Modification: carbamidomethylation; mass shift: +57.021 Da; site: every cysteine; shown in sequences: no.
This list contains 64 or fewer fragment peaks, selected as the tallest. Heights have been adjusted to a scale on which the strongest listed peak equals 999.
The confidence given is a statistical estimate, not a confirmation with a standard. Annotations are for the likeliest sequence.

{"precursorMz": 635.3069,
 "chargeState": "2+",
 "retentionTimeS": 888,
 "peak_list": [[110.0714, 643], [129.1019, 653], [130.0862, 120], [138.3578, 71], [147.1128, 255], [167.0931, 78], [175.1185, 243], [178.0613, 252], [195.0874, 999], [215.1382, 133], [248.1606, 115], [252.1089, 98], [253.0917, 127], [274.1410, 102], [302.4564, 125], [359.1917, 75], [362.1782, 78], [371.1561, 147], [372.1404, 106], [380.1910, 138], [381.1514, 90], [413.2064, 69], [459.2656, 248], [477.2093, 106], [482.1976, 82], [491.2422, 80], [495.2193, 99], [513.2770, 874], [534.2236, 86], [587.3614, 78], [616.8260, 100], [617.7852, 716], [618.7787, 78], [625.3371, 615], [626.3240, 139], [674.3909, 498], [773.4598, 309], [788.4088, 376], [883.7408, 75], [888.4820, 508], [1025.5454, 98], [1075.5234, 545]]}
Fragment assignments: {"y1 +K": 147.1128, "y2 +T": 248.1606, "y4 +DQ": 491.2422, "y7 +PSI": 788.4088, "y10 +GET": 1075.5234, "b2 +GH": 195.0874, "b3 +G": 252.1089, "b4 +E": 381.1514, "b5 +T": 482.1976, "y1-H2O": 129.1019, "y1-NH3": 130.0862, "y3-NH3": 359.1917, "a2": 167.0931, "imm(H)": 110.0714}
Top hit: GHGETPSIDQTK
How sure: confident, 99%
Modifications: none | Molecular formula: C52H84N16O21 | Monoisotopic mass: 1268.5997 Da | Precursor mass error: -0.4 ppm | Matched intensity: 40% | Bonds covered: 7 of 11 | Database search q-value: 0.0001 | Protein match: mRNA guanylyltransferase (A0A7M7HC32) | Residues: 101-112 | Organism: Nasonia vitripennis | Observed mass: 1268.599 Da | Residues whose order the peaks leave open: G1-H2, P6-I8, D9-Q10
Probably mixed in: EIHDVSKGNLR [z=2] - y1 175.1185, b3 380.1910, y4 459.2656, b4 495.2193, y5 587.3614, y6 674.3909, y7 773.4598, y9 1025.5454

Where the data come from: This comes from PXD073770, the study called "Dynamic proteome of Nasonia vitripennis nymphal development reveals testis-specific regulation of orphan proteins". The sample derives from Nasonia vitripennis. Proteins were proteolysed with trypsin. Tandem mass spectra were obtained on Q Exactive HF.